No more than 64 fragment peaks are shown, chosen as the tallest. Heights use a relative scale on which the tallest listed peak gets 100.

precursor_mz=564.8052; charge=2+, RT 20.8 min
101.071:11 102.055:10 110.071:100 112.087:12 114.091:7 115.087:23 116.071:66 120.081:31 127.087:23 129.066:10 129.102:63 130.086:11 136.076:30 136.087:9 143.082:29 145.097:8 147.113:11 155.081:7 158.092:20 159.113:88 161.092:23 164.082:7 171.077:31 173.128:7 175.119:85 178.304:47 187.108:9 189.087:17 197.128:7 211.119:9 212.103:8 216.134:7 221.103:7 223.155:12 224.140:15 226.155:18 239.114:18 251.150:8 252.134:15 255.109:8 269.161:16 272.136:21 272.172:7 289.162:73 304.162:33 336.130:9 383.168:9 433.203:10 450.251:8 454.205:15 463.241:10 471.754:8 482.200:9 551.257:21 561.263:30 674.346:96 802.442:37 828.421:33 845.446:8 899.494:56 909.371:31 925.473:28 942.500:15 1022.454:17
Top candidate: SVPK(carb)LQEER (high)
Precursor error: +2.1 ppm | Explained intensity: 33% | Bond coverage: 7 of 8 | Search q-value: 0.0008 | Taxon: Scylla paramamosain | Neutral mass: 1127.596 Da | Order taken from the database: S1-V2
Peak assignments: y5 (674.346), a2 (159.113), y1 (175.119), y6-NH3 (828.421), y2 (304.162), y4 (561.263), y7-NH3 (925.473), y1-NH3 (158.092), y7 (942.500), R-NH3 immonium (112.087), Q immonium (101.071), E immonium (102.055), y7-NH3++ (463.241), y3 (433.203), b2 (187.108), y7++ (471.754), y6 (845.446)

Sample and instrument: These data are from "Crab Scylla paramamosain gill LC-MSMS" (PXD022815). Sample organism: Scylla paramamosain. Label-free proteomics of mud crab gills to study responses to low (5 ppt) and high (33 ppt) salinity compared with 25 ppt control, after 6 hours and 10 days of exposure. Three individuals per group were sampled. The protein sample was treated with trypsin for digestion. Acquisition details: instrument Orbitrap Fusion Lumos, fragmentation HCD.